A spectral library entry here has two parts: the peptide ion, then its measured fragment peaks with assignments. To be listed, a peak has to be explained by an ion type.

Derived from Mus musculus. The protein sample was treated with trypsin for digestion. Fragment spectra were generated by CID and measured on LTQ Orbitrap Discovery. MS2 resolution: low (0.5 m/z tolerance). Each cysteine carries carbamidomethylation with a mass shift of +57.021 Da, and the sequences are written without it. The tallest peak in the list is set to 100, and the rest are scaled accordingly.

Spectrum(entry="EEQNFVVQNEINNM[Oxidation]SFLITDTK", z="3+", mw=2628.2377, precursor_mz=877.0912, peak_list=[
    (358.95, 6, "a3+"),
    (363.15, 8, "y3+"),
    (464.29, 18, "y4+"),
    (577.32, 13, "y5+"),
    (650.35, 18, "y11++"),
    (690.22, 18, "y6+"),
    (706.86, 13, "y12++"),
    (729.19, 30, "b6-H2O+"),
    (730.02, 10, "b6-H2O+ M+1"),
    (747.19, 61, "b6+"),
    (828.34, 89, "y14++"),
    (846.19, 34, "b7+"),
    (892.40, 50, "y15++"),
    (924.48, 18, "y8+"),
    (941.94, 100, "y16++"),
    (970.31, 12, "b16++"),
    (974.40, 20, "b8+"),
    (982.44, 11, "y17-H2O++"),
    (991.39, 47, "y17++"),
    (1026.85, 61, "b17++"),
    (1064.79, 7, "y18++"),
    (1074.61, 40, "b18-H2O++"),
    (1083.38, 75, "b18++"),
    (1133.82, 24, "b19++"),
    (1217.35, 21, "b10+"),
    (1299.44, 22, "y11+"),
    (1300.54, 16, "y11+ M+1"),
    (1330.33, 14, "b11+"),
    (1444.39, 6, "b12+")
])
ID confidence: 0.99

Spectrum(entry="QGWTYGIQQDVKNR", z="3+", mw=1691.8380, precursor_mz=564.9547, peak_list=[
    (258.82, 7, "y4++"),
    (380.34, 5, "y6++"),
    (417.24, 8, "y3+"),
    (444.44, 19, "y7++"),
    (455.27, 4, "b4-H2O+"),
    (456.20, 6, "b4-NH3+"),
    (500.93, 7, "y8++"),
    (503.68, 15, "y12+++"),
    (516.52, 9, "y4+ or y13-H2O+++"),
    (529.35, 100, "y9++"),
    (610.92, 40, "y10++"),
    (631.33, 10, "y5+"),
    (661.24, 28, "y11++"),
    (675.33, 16, "b6-H2O+"),
    (754.67, 59, "y12++"),
    (759.22, 9, "y6+"),
    (759.86, 6, "b13++")
])
ID confidence: 0.99

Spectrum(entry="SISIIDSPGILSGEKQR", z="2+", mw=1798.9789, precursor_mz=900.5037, peak_list=[
    (270.23, 6, "b3-H2O+"),
    (617.39, 20, "y5+"),
    (629.40, 7, "b6+"),
    (644.28, 20, "y12++"),
    (700.61, 14, "y13++"),
    (791.40, 13, "y15-H2O++"),
    (800.71, 36, "y15++"),
    (817.36, 22, "y7+"),
    (818.53, 11, "y7+ M+1"),
    (856.84, 6, "y16++"),
    (870.48, 9, "b9+"),
    (1084.55, 75, "y10+"),
    (1085.51, 37, "y10+ M+1"),
    (1096.65, 6, "b11+"),
    (1171.56, 100, "y11+"),
    (1172.64, 47, "y11+ M+1"),
    (1286.57, 62, "y12+"),
    (1287.66, 27, "y12+ M+1")
])
ID confidence: 0.99

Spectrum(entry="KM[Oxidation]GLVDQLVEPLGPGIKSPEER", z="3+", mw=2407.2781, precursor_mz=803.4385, peak_list=[
    (304.20, 25, "y2+"),
    (506.85, 21, "y9++"),
    (530.26, 8, "y4+"),
    (640.63, 100, "y12++"),
    (660.41, 10, "b6+"),
    (705.03, 28, "y13++"),
    (745.35, 32, "y6+"),
    (754.30, 23, "y14++"),
    (811.22, 9, "y15++"),
    (875.20, 45, "y16++"),
    (901.37, 16, "b8+"),
    (915.41, 12, "y8+"),
    (932.40, 17, "y17++"),
    (981.85, 31, "y18++"),
    (1000.59, 17, "b9+"),
    (1012.50, 33, "y9+"),
    (1053.19, 59, "b20++"),
    (1067.34, 33, "y20++"),
    (1069.49, 19, "y10+"),
    (1070.46, 10, "y10+ M+1"),
    (1108.79, 24, "b21-H2O++"),
    (1111.52, 11, "b10-H2O+"),
    (1117.51, 8, "b21++"),
    (1129.47, 30, "b10+"),
    (1130.37, 11, "b10+ M+1"),
    (1140.73, 32, "y21++"),
    (1279.69, 25, "y12+")
])
ID confidence: 0.99

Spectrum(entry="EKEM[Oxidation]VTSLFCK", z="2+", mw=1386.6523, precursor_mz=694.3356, peak_list=[
    (240.09, 15, "b2-H2O+"),
    (258.30, 6, "b2+"),
    (307.29, 23, "y2+"),
    (387.36, 17, "b3+"),
    (454.29, 25, "y3+"),
    (516.11, 7, "b4-H2O+"),
    (567.22, 24, "y4+"),
    (605.30, 7, "a5+"),
    (615.20, 34, "b5-H2O+"),
    (629.94, 11, "y10++"),
    (633.37, 6, "b5+"),
    (734.46, 7, "b6+"),
    (755.35, 100, "y6+"),
    (756.35, 14, "y6+ M+1"),
    (854.33, 15, "y7+"),
    (916.39, 18, "b8-H2O+"),
    (1001.47, 28, "y8+"),
    (1002.48, 8, "y8+ M+1"),
    (1081.60, 8, "b9+"),
    (1130.47, 34, "y9+"),
    (1131.31, 7, "y9+ M+1")
])
ID confidence: 0.99